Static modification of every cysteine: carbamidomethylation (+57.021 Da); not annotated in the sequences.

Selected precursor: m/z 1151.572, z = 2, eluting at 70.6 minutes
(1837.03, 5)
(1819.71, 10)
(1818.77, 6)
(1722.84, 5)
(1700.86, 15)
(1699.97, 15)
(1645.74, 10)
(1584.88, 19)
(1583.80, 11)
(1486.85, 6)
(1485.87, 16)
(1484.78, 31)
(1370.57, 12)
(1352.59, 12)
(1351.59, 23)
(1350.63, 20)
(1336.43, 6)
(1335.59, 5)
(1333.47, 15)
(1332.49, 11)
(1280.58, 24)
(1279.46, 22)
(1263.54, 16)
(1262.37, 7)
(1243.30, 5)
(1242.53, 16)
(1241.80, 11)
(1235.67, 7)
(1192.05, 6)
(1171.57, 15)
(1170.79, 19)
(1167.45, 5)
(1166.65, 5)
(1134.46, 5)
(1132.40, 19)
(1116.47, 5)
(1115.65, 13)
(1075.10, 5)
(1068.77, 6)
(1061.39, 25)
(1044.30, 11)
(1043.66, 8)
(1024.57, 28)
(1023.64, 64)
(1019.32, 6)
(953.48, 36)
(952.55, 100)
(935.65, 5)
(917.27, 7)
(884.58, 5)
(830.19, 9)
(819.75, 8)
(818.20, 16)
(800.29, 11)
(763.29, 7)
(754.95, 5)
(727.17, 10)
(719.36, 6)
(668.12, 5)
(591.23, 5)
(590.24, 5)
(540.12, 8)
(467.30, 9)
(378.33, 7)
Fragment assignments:
y4+: 467.30
y6+: 727.17
y8+: 952.55
y9+: 1023.64
y10+: 1170.79
y11+: 1241.80
y12+: 1370.57
y13+: 1484.78
y14+: 1583.80
b6+: 719.36
b7+: 818.20
b9+: 1061.39
b10+: 1132.40
b11+: 1279.46
b12+: 1350.63
b15+: 1722.84
y8-NH3+: 935.65
b7-H2O+: 800.29
b9-NH3+: 1044.30
b11-NH3+: 1262.37
b12-H2O+: 1332.49
b12-NH3+: 1333.47
b16-NH3+: 1818.77
y8+ iso1: 953.48
y9+ iso1: 1024.57
y13+ iso1: 1485.87
Best candidate: DM[Oxidation]DLIDVNEAFAPQFLSVQK[Label:13C(6)]
How sure: very strong
Other contenders: none close
Modifications: oxidation on M2 and a heavy SILAC label on K20 | Theoretical neutral mass: 2301.1294 Da | Intensity explained: 60% | Source protein: 3-ketoacyl-CoA thiolase, mitochondrial (Acaa2, Q8BWT1) | Precursor neutral mass: 2301.129 Da

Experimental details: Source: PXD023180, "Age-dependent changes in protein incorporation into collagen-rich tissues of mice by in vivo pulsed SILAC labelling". Origin (species): Mus musculus. Conditions of this sample: treatment: pulsed SILAC heavy lysine diet. Protease: trypsin. Which fragmentation method? CID. Fragment masses are of low resolution, good to about 0.5 m/z.